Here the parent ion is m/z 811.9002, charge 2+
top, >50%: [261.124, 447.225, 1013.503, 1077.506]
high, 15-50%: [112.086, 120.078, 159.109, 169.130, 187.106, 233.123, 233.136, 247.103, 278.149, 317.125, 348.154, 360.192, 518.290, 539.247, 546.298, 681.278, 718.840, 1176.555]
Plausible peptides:
- VSPYVPWIEETM[Oxidation]R | fairly confident
Monoisotopic mass: 1621.7810 Da; Error: +3.0 ppm; Share of listed intensity explained: 55%; Backbone bonds with an ion: 4 of 12; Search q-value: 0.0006; Neutral mass: 1621.786 Da
Fragment ions: R-NH3 immonium at 112.086; a2 at 159.109; b2 at 187.106; internal SPY at 348.154; b4 at 447.225; a5 at 518.290; y8++ at 539.247; b5 at 546.298; y5 at 681.278; y11++ at 718.840; y8 at 1077.506; y9 at 1176.555

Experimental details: Digestion was done with trypsin. The peptide ions were fragmented by HCD.